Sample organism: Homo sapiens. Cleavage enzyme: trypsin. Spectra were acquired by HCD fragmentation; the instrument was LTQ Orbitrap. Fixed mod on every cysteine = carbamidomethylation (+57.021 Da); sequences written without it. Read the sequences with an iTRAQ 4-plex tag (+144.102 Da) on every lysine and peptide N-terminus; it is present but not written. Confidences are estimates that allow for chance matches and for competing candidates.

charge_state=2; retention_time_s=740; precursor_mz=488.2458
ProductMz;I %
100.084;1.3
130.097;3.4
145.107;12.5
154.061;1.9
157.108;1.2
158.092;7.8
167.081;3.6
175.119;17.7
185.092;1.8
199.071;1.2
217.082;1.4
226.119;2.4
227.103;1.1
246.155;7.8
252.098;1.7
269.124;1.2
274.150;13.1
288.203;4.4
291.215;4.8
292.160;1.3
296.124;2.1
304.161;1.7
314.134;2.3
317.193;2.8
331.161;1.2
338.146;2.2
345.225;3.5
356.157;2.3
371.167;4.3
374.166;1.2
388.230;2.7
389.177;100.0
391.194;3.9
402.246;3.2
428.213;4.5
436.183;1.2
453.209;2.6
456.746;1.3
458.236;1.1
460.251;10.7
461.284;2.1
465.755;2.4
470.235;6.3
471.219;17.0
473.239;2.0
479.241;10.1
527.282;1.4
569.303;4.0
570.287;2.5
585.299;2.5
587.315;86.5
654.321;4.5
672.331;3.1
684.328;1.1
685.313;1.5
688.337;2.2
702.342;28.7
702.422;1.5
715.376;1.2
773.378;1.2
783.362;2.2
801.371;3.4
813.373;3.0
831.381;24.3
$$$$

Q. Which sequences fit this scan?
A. EDVPSER
Estimated confidence: very likely

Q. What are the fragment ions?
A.
175.119  y1+ +R
304.161  y2+ +E
391.194  y3+ +S
587.315  y5+ +VP
702.342  y6+ +D
274.150  b1+ +E
389.177  b2+ +D
585.299  b4+ +VP
672.331  b5+ +S
801.371  b6+ +E
157.108  y1-H2O+
158.092  y1-NH3+
374.166  y3-NH3+
471.219  y4-NH3+
569.303  y5-H2O+
570.287  y5-NH3+
684.328  y6-H2O+
685.313  y6-NH3+
371.167  b2-H2O+
470.235  b3-H2O+
654.321  b5-H2O+
783.362  b6-H2O+
246.155  a1+
460.251  a3+
773.378  a6+
479.241  precursor-H2O++
167.081  internal PS-H2O
185.092  internal PS
199.071  internal SE-H2O
217.082  internal SE
296.124  internal PSE-H2O
314.134  internal PSE